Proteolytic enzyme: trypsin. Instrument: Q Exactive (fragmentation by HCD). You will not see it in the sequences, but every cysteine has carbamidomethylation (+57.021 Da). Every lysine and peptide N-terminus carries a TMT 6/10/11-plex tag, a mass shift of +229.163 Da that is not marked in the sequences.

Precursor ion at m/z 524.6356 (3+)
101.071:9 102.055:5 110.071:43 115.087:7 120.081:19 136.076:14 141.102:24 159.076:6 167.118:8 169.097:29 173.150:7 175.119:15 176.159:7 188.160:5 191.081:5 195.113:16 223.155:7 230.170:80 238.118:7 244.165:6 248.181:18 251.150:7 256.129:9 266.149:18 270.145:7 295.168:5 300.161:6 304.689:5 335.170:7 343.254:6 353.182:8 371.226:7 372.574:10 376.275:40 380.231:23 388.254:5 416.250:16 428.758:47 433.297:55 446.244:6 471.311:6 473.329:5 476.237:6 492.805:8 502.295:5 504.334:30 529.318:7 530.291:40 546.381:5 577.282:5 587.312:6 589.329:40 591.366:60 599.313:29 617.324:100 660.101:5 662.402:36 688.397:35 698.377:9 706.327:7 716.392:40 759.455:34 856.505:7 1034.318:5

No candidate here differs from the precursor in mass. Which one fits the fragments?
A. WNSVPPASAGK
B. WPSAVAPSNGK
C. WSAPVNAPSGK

Candidate A: WNSVPPASAGK. The b and y ions that match come to 13 for A, 3 for B and 3 for C.

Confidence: 99%
Fragment ions: b3 = 617.324, intact tag = 230.170, y4 = 591.366, y2 = 433.297, y7(2+) = 428.758, a3 = 589.329, b2 = 530.291, y1 = 376.275, b4 = 716.392, y5 = 662.402, a4 = 688.397, y6 = 759.455, y3 = 504.334, internal-PA = 169.097, b3-H2O = 599.313, internal-PA-CO = 141.102, y6(2+) = 380.231, internal-PPA = 266.149, internal-PP = 195.113, b1 = 416.250, internal-PAS = 256.129, b4-H2O = 698.377, internal-PP-CO = 167.118, internal-PPAS = 353.182, y6-H2O(2+) = 371.226, internal-PAS-H2O = 238.118, y7 = 856.505, internal-AS = 159.076, a1 = 388.254, a2 = 502.295